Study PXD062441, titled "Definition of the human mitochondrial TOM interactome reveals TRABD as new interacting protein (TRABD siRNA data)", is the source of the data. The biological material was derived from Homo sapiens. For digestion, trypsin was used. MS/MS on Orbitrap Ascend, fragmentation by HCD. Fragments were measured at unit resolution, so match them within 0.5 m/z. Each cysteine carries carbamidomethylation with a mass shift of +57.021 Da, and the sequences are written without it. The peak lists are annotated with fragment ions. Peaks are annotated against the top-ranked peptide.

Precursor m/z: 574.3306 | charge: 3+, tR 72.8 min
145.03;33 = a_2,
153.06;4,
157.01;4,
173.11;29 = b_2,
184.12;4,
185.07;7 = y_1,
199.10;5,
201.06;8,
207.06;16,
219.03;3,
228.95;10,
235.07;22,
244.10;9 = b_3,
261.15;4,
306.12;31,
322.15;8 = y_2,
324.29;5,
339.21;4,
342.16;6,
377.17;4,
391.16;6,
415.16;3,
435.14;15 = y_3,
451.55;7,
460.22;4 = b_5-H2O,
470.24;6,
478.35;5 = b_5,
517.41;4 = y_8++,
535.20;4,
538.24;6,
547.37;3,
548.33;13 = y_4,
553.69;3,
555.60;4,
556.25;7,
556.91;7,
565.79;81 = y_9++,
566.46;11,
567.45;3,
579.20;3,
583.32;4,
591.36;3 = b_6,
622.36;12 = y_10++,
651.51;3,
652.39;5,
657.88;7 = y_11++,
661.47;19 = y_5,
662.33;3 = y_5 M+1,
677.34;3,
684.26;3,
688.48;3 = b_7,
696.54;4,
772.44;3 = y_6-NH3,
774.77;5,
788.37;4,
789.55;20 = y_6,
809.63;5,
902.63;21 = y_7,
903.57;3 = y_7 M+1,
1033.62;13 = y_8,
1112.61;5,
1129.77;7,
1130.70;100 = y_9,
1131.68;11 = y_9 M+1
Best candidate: TAAYAIPMLQLLLHR[Label:13C(6)15N(4)]
Posterior probability: 0.99
PTMs: a heavy SILAC label on R15
Molecular formula: C73[13C]6H131N17[15N]4O19S
Precursor error: -2.0 ppm
Matched intensity: 63%
Bonds covered: 13 of 14
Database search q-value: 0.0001
Organism: Homo sapiens
Observed mass: 1719.970 Da